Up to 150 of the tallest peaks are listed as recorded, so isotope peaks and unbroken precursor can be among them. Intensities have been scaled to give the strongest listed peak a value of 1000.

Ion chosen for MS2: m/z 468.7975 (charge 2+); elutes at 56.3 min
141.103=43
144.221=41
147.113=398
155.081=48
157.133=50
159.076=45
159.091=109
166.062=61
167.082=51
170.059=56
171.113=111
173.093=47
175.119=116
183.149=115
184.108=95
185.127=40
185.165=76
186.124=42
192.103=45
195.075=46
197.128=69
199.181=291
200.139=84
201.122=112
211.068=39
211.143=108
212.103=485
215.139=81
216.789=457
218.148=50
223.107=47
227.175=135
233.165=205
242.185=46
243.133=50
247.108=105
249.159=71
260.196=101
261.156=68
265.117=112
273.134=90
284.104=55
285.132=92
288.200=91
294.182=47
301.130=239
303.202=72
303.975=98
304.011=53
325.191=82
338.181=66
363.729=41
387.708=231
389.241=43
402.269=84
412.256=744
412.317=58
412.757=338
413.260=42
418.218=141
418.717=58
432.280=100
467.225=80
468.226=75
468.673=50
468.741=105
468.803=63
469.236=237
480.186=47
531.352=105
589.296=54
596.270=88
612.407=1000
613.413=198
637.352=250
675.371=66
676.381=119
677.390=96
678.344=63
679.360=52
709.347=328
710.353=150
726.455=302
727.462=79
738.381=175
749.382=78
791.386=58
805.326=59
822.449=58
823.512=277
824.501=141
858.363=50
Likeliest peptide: IPNPIVGVK, 99%
PTMs: none
Mass error: +0.0 ppm
Intensity explained: 33%
Bond coverage: 6 of 8
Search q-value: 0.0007
Protein: Poly(A) polymerase alpha (PAPOLA, P25500)
Residues: 636-644
Protein's organism: Bos taurus
Precursor neutral mass: 935.580 Da
Order not fixed by the main ion series: P4-I5, G7-V8
Peak labels: 612.407 y6+, 412.256 y8++, 147.113 y1+, 412.757 y8++ M+1, 726.455 y7+, 823.512 y8+, 613.413 y6+ M+1, 183.149 a2+, 211.143 b2+, 402.269 y4+, 325.191 b3+, 727.462 y7+ M+1, 303.202 y3+, 413.260 y8++ M+2, 363.729 y7++

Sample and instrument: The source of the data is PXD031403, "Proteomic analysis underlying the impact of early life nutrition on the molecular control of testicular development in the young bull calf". In terms of species, the sample is from Bos taurus. Conditions of this sample: material: testes parenchyma. Enzyme: trypsin. The peptide ions were fragmented by HCD; the mass spectrometer was Q Exactive.